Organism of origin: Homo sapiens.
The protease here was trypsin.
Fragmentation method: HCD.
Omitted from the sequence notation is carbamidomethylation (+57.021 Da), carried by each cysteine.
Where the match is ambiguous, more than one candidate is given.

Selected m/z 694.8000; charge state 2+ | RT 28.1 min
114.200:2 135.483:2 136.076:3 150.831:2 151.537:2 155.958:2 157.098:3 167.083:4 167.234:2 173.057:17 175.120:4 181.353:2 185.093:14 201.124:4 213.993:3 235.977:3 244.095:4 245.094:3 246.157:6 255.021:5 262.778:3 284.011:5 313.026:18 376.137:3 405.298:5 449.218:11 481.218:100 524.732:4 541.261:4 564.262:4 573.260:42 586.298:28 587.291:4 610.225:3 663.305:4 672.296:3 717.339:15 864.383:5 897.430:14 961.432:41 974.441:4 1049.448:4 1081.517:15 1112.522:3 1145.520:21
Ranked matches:
1. DGAPSPM[+15.9949]MPNEAR (90%)
Molecular formula: C55H89N17O21S2
Bond coverage: 9 of 12
Protein match: DNA-directed RNA polymerase II subunit RPB2 (POLR2B, P30876)
Position in protein: 102-114
Measured neutral mass: 1387.585 Da
Order taken from the database: D1-G2, P9-E11
Annotated peaks: 481.218 y8++, 573.260 y10++, 961.432 y8, 586.298 y5, 1145.520 y10, 173.057 b2, 1081.517 y10-CH4SO, 717.339 y6, 897.430 y8-CH4SO, 185.093 internal PS, 449.218 y8-CH4SO++, 246.157 y2, 864.383 y7, 524.732 y9++, 167.083 internal PS-H2O, 244.095 b3, 541.261 y10-CH4SO++, 175.120 y1, 157.098 internal PS-CO, 376.137 internal PM[+15.9949]M